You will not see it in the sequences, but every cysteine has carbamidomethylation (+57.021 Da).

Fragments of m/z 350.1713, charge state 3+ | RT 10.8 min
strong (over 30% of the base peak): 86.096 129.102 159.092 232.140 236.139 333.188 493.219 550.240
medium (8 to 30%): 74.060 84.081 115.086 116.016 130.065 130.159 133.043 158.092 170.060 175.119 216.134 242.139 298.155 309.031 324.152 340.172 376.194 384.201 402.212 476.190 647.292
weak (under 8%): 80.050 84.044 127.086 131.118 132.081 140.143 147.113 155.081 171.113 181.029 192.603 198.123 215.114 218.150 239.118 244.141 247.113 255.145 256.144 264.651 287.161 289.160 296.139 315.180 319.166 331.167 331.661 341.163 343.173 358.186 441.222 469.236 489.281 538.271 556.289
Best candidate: SKWPGCTGR, probability 98%
Theoretical neutral mass: 1047.4920 Da
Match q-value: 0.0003
Order taken from the database: S1-K2
Assignments:
74.060 immonium T
84.081 immonium K-NH3
127.086 int. PG-CO
133.043 immonium C(cam)
155.081 int. PG
158.092 y1-NH3
159.092 immonium W
175.119 y1
192.603 b3-H2O 2+
198.123 b2-H2O
215.114 y2-NH3
216.134 b2
232.140 y2
247.113 y4 2+
315.180 y3-H2O
324.152 y6 2+
333.188 y3
341.163 int. WPG
384.201 b3-H2O
402.212 b3
476.190 y4-NH3
493.219 y4
538.271 b5-H2O
550.240 y5
556.289 b5
647.292 y6

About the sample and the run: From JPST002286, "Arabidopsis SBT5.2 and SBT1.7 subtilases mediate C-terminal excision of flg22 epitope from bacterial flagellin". The study sought Arabidopsis apoplastic proteases that cleave bacterial flagellin at the C-terminus of the flg22 epitope. Proteins secreted into submerged culture medium were separated by native two-dimensional electrophoresis, active gel pieces were found with a fluorescence-quenching substrate and identified by in-gel digestion proteomics. Flagellin digests made with medium from wild-type and subtilase mutant plants were compared, and the leaf apoplast proteome was compared with the submerged culture medium proteome. Apoplastic fluid or o-chlorophenol-extracted culture medium proteins (or gel pieces) reduced with TCEP, alkylated, Lys-C/trypsin digested, C18 desalted; flagellin digests extracted without trypsin. Nano-LC C18, Q Exactive DDA, HCD top10. Recorded for this sample: organism: Arabidopsis thaliana; strain: Columbia; material: native 2D gel piece of submerged culture medium; genotype: wild type; medium: B5 liquid medium with 1% sucrose; extract: in-gel Lys-C/trypsin digest. The enzyme used for digestion was trypsin. The spectra come from Q Exactive, and fragmentation was by HCD.